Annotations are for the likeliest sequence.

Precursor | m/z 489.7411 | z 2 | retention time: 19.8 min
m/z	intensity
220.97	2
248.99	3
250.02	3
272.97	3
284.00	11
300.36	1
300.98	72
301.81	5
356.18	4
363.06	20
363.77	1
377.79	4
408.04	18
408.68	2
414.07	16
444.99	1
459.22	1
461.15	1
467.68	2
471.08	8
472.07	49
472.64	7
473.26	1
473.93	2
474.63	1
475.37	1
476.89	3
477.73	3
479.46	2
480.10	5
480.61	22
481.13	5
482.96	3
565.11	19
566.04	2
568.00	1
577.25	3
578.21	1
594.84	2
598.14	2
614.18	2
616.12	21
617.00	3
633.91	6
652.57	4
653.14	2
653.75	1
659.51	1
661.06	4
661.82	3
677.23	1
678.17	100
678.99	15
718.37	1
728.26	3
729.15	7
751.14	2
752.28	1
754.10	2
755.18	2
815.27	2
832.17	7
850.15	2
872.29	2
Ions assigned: y2 at 250.02, y3 at 363.06, y5 at 565.11, y6 at 678.17, y7(2+) at 408.04, b2 at 300.98, b3 at 414.07, b5 at 616.12, b6 at 729.15, b7 at 832.17, b2-NH3 at 284.00, a2 at 272.97, parent-H2O(2+) at 480.61, y5 isotope at 566.04, b5 isotope at 617.00, y6 isotope at 678.99
ID: YHLSDLCK [99%]
Modifications: none | Monoisotopic mass: 977.4641 Da | Error: +3.7 ppm | Share of listed intensity explained: 67% | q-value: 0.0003 | Organism: Homo sapiens | Observed mass: 977.468 Da | Order not fixed by the main ion series: S4-D5

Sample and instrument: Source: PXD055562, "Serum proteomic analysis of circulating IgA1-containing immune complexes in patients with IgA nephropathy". Sample: Homo sapiens. Protease: trypsin. The mass spectrometer used for acquisition was LTQ Orbitrap Velos. Fragment m/z values are accurate only to about 0.5.